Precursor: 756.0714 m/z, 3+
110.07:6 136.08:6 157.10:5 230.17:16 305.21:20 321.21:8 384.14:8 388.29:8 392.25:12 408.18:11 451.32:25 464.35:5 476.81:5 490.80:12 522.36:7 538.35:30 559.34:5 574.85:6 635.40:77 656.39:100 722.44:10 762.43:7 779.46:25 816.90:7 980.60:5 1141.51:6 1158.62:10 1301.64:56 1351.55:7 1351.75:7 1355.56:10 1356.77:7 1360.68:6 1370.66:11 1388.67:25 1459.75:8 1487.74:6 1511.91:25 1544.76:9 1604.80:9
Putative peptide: [TMTpro]-RAETFGGYDSVGSPSK[TMTpro]
Probability correct: 0.99
Monoisotopic mass: 2265.1887 Da
Share of listed intensity explained: 51%
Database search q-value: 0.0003
Source protein: Rho guanine nucleotide exchange factor 18 (Arhgef18, Q6P9R4)
Measured neutral mass: 2265.192 Da
Order not fixed by the main ion series: R1-D9
Marked peaks: 635.40 is y3; 1301.64 is b9; 538.35 is y2; 779.46 is y5; 1388.67 is b10; 451.32 is y1; 305.21 is tag ion; 1370.66 is b10-H2O; 722.44 is y4; 1544.76 is b12; 1459.75 is a11; 136.08 is imm(Y); 1360.68 is a10; 1487.74 is b11; 157.10 is internal VG

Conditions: Taxon: Mus musculus. Recorded for this sample: strain: C57BL/6J; genotype: wild type; mixed in run: ages 6, 15, 24 and 30 months. Protein cleavage by trypsin. The mass spectrometer was Orbitrap Fusion Lumos.